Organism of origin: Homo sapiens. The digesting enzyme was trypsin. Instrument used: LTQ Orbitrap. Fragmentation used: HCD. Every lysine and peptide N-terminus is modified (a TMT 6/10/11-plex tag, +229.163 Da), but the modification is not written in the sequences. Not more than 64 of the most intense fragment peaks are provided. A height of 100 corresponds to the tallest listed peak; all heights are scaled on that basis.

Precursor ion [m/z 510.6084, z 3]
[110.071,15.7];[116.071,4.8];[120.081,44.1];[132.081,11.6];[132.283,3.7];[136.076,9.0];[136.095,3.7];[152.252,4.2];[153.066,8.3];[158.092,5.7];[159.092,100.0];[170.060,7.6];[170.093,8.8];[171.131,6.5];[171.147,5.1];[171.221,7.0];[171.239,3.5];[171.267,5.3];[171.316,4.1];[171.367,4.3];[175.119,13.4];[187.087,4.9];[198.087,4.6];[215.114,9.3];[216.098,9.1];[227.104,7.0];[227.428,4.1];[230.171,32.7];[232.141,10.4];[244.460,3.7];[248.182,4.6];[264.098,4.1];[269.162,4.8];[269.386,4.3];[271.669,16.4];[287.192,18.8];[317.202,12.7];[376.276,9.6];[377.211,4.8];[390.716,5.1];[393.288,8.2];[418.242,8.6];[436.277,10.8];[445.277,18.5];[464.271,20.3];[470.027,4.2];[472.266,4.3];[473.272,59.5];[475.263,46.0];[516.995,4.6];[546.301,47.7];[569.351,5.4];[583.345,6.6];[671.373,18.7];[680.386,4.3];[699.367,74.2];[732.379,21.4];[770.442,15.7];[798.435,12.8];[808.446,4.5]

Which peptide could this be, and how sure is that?
GWPEVWAGSVGR (0.99)

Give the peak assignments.
175.119 → y1
232.141 → y2
418.242 → y4
475.263 → y5
546.301 → y6
732.379 → y7
287.192 → b1
473.272 → b2
699.367 → b4
798.435 → b5
158.092 → y1-NH3
215.114 → y2-NH3
445.277 → a2
671.373 → a4
770.442 → a5
198.087 → internal AGS-H2O
216.098 → internal AGS
227.104 → internal PE
159.092 → imm W
230.171 → intact tag

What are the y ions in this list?
y1, y2, y4, y5, y6 and y7.

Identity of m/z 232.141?
That's y2 at m/z 232.141, in other words the last 2 residues (GR), charge 1+.